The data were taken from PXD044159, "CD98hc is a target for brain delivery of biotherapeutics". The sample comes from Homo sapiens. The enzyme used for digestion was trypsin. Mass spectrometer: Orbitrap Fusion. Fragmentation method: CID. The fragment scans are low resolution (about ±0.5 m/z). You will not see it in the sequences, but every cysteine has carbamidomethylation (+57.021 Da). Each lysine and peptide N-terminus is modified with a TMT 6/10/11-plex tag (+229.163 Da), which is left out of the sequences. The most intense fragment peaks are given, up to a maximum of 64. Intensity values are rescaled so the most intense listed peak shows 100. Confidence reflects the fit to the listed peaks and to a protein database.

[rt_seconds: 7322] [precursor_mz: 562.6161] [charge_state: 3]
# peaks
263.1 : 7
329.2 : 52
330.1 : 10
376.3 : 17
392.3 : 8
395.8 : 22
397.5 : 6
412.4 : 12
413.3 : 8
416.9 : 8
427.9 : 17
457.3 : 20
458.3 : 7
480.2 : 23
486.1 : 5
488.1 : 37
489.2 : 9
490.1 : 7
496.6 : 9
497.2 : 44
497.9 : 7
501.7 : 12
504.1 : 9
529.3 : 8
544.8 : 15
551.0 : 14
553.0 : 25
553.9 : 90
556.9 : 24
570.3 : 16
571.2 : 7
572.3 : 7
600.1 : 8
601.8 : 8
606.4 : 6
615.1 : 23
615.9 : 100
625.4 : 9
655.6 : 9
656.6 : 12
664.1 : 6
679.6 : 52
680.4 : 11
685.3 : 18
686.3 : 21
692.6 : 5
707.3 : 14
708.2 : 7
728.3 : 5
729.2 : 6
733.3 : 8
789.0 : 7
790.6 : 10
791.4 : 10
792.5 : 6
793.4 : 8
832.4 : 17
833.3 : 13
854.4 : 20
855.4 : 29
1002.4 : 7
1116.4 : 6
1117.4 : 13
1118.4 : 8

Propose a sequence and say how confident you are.
CYPGFFDLQPGR (0.99)

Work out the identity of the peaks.
329.2 is y_3, 416.9 is y_7^2+, 457.3 is y_4, 458.3 is y_4 M+1, 501.7 is b_6^2+, 556.9 is p-H2O^3+, 570.3 is y_5, 571.2 is y_5 M+1, 606.4 is b_8-H2O^2+, 615.1 is b_8^2+, 679.6 is b_9^2+, 685.3 is y_6, 707.3 is b_4, 708.2 is b_4 M+1, 832.4 is y_7, 854.4 is b_5, 1116.4 is b_7